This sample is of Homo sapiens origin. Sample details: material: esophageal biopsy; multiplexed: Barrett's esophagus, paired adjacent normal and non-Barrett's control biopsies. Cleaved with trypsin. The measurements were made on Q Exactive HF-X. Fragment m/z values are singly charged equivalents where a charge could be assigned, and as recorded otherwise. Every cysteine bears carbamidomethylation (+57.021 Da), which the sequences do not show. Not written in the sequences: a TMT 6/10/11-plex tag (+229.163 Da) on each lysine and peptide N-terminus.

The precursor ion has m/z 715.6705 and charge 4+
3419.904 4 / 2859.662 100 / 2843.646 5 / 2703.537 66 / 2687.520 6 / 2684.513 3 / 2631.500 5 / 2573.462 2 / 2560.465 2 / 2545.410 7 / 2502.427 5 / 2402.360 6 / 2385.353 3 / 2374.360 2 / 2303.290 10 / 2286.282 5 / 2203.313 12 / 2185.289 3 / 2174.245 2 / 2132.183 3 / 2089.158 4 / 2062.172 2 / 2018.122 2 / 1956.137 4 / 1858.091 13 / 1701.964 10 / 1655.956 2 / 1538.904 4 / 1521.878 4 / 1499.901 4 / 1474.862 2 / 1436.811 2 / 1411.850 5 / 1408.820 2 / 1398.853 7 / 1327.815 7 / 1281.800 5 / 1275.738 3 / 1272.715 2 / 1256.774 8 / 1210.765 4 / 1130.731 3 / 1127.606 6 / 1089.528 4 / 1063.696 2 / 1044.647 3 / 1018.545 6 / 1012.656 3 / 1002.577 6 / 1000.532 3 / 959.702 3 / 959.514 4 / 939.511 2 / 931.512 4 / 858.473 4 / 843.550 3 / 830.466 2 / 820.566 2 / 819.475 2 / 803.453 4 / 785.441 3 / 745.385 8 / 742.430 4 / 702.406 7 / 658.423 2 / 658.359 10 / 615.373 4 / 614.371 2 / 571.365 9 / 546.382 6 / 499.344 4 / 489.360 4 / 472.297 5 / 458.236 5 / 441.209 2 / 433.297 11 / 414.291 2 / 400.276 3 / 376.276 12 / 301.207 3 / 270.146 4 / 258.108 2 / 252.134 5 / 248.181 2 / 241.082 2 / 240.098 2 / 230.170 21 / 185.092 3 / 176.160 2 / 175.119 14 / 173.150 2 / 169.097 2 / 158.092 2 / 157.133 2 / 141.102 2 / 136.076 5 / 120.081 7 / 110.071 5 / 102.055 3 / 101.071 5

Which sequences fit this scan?
AIEDQLKEKDCALTVVALR 0.99

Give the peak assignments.
| m/z | ion |
|---|---|
| 101.071 | imm(Q) |
| 102.055 | imm(E) |
| 158.092 | y1-17 |
| 175.119 | y1 |
| 230.170 | whole tag |
| 301.207 | b1 |
| 414.291 | b2 |
| 658.359 | b4 |
| 658.423 | y6 |
| 1002.577 | y9 |
| 1474.862 | y11 |
| 1858.091 | b10 |
| 2018.122 | b11 |
| 2089.158 | b12 |
| 2185.289 | y15-17 |
| 2286.282 | b14-17 |
| 2303.290 | b14 |
| 2374.360 | a15 |
| 2402.360 | b15 |
| 2859.662 | p |

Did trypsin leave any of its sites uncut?
It contains 2, located after K7 and K9.

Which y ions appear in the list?
y1, y6, y9 and y11.

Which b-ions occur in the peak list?
b1, b2, b4, b10, b11, b12, b14 and b15.

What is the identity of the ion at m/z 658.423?
For m/z 658.423, the assignment is y6: the last 6 residues (TVVALR), charge 1+.